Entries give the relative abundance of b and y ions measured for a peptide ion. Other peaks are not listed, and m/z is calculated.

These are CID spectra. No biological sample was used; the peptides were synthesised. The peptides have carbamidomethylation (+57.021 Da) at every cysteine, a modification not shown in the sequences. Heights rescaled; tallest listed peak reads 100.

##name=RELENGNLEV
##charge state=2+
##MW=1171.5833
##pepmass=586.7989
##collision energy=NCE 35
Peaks
{247.129, 6} y2,{286.151, 1} b2,{360.213, 3} y3,{399.235, 3} b3,{407.196, 1} b7++,{463.738, 24} b8++,{528.278, 100} b4,{531.277, 2} y5,{642.321, 3} b5,{645.320, 4} y6
{699.342, 2} b6,{774.363, 1} y7,{813.385, 9} b7,{926.469, 31} b8,{1055.512, 6} b9

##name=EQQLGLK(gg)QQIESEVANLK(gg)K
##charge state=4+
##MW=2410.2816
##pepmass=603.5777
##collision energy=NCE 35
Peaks
{229.810, 1} y5+++,{258.108, 1} b2,{308.692, 2} y4++,{344.211, 3} y5++,{389.251, 8} y2,{393.745, 4} y6++,{415.566, 2} y10+++,{456.251, 3} b7++,{458.267, 2} y7++,{499.251, 5} b4
{500.939, 8} y12+++,{502.335, 15} y3,{520.280, 3} b8++,{556.273, 2} b5,{566.304, 22} y9++,{581.651, 47} y13+++,{584.309, 4} b9++,{616.378, 14} y4,{619.346, 9} y14+++,{622.846, 14} y10++
{638.353, 100} y15+++,{640.852, 2} b10++,{669.357, 8} b6,{676.048, 33} y16+++,{687.415, 34} y5,{705.373, 3} b11++,{718.734, 20} y17+++,{748.889, 2} b12++,{750.904, 9} y12++,{755.733, 1} b18+++
{786.483, 5} y6,{813.410, 8} b13++,{862.944, 7} b14++,{871.973, 2} y13++,{898.463, 2} b15++,{915.526, 1} y7,{955.484, 2} b16++,{957.026, 1} y15++,{1002.558, 2} y8

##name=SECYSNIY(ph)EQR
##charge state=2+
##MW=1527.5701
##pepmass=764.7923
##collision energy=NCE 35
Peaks
{303.178, 6} y2,{377.113, 13} b3,{432.220, 14} y3,{495.208, 2} y7++,{540.176, 7} b4,{576.740, 9} y8++,{627.208, 10} b5,{656.755, 100} y9++,{675.250, 94} y4,{721.276, 7} y10++
{741.251, 11} b6,{788.334, 25} y5,{854.335, 31} b7,{902.377, 31} y6,{989.409, 69} y7,{1097.365, 7} b8,{1152.472, 35} y8,{1226.407, 7} b9,{1312.503, 4} y9,{1354.466, 5} b10

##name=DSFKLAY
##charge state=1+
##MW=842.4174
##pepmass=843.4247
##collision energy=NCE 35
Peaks
{350.135, 4} b3,{478.230, 22} b4,{494.297, 5} y4,{591.314, 55} b5,{641.366, 5} y5,{662.351, 100} b6,{728.398, 11} y6

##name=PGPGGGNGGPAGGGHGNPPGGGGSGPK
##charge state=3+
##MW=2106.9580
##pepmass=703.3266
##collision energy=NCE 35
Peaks
{244.166, 2} y2,{301.187, 2} y3,{309.156, 3} b4,{357.182, 3} y9++,{366.177, 4} b5,{388.219, 1} y4,{405.709, 25} y10++,{423.199, 4} b6,{445.241, 2} y5,{462.730, 2} y11++
{491.241, 2} y12++,{502.262, 2} y6,{537.242, 3} b7,{559.283, 11} y7,{564.253, 19} b15++,{588.281, 3} y14++,{592.763, 16} b16++,{594.263, 5} b8,{616.305, 6} y8,{645.303, 16} y16++
{649.785, 100} b17++,{651.284, 13} b9,{680.821, 7} y17++,{713.358, 20} y9,{729.348, 5} y18++,{746.837, 1} b19++,{748.337, 2} b10,{757.858, 5} y19++,{775.348, 2} b20++,{786.369, 11} y20++
{803.859, 2} b21++,{810.410, 90} y10,{819.374, 4} b11,{832.370, 2} b22++,{843.391, 5} y21++,{860.880, 2} b23++,{871.901, 4} y22++,{876.396, 4} b12,{900.412, 12} y23++,{904.396, 3} b24++
{924.453, 15} y11,{928.923, 11} y24++,{933.417, 6} b13,{977.449, 14} y25++,{981.475, 22} y12,{990.439, 6} b14,{1005.960, 3} y26++,{1127.498, 2} b15,{1184.519, 1} b16,{1298.562, 5} b17

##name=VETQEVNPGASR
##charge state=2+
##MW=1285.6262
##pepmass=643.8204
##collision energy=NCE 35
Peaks
{229.118, 10} b2,{262.151, 8} y2,{301.156, 1} y6++,{330.166, 7} b3,{333.188, 5} y3,{390.210, 6} y4,{415.212, 2} y8++,{458.225, 12} b4,{479.241, 8} y9++,{487.262, 94} y5
{529.765, 100} y10++,{587.267, 35} b5,{594.286, 15} y11++,{601.305, 94} y6,{686.336, 38} b6,{700.374, 53} y7,{800.378, 40} b7,{829.416, 37} y8,{897.431, 7} b8,{954.453, 3} b9
{957.475, 12} y9,{1025.490, 9} b10,{1058.522, 21} y10,{1112.522, 4} b11

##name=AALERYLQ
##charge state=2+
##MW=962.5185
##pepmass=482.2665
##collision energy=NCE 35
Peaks
{143.081, 2} b2,{147.076, 18} y1,{256.166, 7} b3,{260.160, 10} y2,{352.690, 1} b6++,{385.208, 6} b4,{409.232, 6} b7++,{411.229, 100} y6++,{423.224, 6} y3,{446.748, 7} y7++
{541.309, 8} b5,{579.325, 17} y4,{704.373, 14} b6,{708.367, 33} y5,{817.457, 89} b7,{821.452, 25} y6

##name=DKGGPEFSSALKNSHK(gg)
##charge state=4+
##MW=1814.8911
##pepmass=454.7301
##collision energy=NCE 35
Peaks
{199.611, 2} y2++,{228.116, 8} b5++,{243.127, 3} y3++,{244.129, 12} b2,{261.156, 9} y1,{292.637, 27} b6++,{300.148, 2} y4++,{301.151, 2} b3,{304.507, 3} y7+++,{333.517, 7} y8+++
{358.172, 17} b4,{362.528, 30} y9+++,{364.196, 8} y5++,{366.172, 18} b7++,{398.215, 11} y2,{409.688, 9} b8++,{411.551, 30} y10+++,{420.738, 19} y6++,{444.558, 2} b13+++,{455.225, 1} b5
{473.569, 2} b14+++,{485.247, 3} y3,{486.916, 51} y12+++,{488.722, 5} b10++,{499.773, 65} y8++,{505.923, 11} y13+++,{519.255, 13} b15+++,{524.930, 41} y14+++,{543.289, 100} y9++,{567.629, 5} y15+++
{584.267, 60} b6,{599.290, 11} y4,{609.312, 6} b12++,{616.823, 88} y10++,{666.333, 2} b13++,{681.344, 11} y11++,{727.385, 4} y5,{729.870, 6} y12++,{731.336, 15} b7,{758.381, 3} y13++
{778.379, 2} b15++,{818.368, 2} b8

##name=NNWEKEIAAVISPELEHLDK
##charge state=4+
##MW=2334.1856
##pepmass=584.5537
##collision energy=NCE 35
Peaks
{214.447, 1} y5+++,{256.645, 3} y4++,{262.140, 2} y2,{327.506, 2} y8+++,{336.659, 2} b5++,{356.517, 4} y9+++,{375.224, 2} y3,{377.708, 2} y6++,{394.212, 3} y10+++,{401.180, 5} b6++
{415.172, 2} b3,{427.235, 15} y11+++,{442.230, 3} y7++,{450.914, 8} y12+++,{457.722, 23} b7++,{474.593, 20} y13+++,{490.756, 88} y8++,{493.241, 51} b8++,{512.283, 19} y4,{528.759, 33} b9++
{534.272, 59} y9++,{544.215, 3} b4,{555.302, 2} y15+++,{590.814, 53} y10++,{598.000, 1} y16+++,{634.835, 12} b11++,{640.348, 70} y11++,{641.325, 63} y5,{654.330, 2} b17+++,{672.310, 5} b5
{675.867, 100} y12++,{678.351, 3} b12++,{692.025, 3} b18+++,{711.385, 67} y13++,{726.878, 3} b13++,{730.367, 2} b19+++,{741.055, 5} y19+++,{754.409, 7} y6,{767.927, 9} y14++,{791.399, 2} b14++
{801.353, 11} b6,{832.449, 3} y15++,{883.452, 2} y7,{914.437, 12} b7,{980.505, 12} y8,{985.474, 6} b8,{1056.511, 7} b9,{1067.537, 6} y9,{1155.579, 2} b10

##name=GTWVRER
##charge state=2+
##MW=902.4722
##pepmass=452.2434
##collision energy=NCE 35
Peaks
{159.076, 50} b2,{175.119, 65} y1,{280.169, 5} y4++,{304.162, 22} y2,{345.156, 12} b3,{365.188, 40} b6++,{373.209, 58} y5++,{423.733, 12} y6++,{444.224, 100} b4,{460.263, 5} y3
{559.331, 10} y4,{600.325, 18} b5,{729.368, 77} b6,{745.410, 12} y5

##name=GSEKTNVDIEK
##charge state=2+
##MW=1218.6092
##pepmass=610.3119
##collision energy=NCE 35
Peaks
{276.155, 15} y2,{389.239, 45} y3,{402.198, 8} b4,{473.764, 34} y8++,{503.246, 9} b5,{504.266, 26} y4,{537.259, 6} b10++,{538.285, 8} y9++,{581.801, 11} y10++,{603.335, 8} y5
{617.289, 4} b6,{716.357, 13} b7,{717.378, 32} y6,{818.425, 100} y7,{831.384, 43} b8,{944.468, 15} b9,{946.520, 15} y8,{1073.511, 19} b10,{1075.563, 2} y9